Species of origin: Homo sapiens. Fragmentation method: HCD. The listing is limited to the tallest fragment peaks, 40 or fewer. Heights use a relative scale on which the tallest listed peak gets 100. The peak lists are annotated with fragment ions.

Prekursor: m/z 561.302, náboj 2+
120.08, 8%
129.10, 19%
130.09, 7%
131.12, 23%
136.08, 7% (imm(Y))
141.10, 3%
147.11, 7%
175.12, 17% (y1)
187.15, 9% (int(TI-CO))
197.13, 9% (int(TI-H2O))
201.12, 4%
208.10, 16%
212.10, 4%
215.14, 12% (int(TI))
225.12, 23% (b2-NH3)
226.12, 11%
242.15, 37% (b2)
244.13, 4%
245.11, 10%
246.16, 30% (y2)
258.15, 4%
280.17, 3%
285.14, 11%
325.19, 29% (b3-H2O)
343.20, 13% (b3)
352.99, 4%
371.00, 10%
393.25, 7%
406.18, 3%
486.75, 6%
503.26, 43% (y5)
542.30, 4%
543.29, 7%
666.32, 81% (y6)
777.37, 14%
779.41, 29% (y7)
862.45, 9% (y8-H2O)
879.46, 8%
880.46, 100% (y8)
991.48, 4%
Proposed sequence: LQTIYGAEAR
ID confidence: 0.99
Mods: none
Chemical formula: C49H80N14O16
Monoisotopic mass: 1120.5877 Da
Bond coverage: 6 of 9
Species: Homo sapiens
Residues whose order the peaks leave open: L1-Q2, G6-E8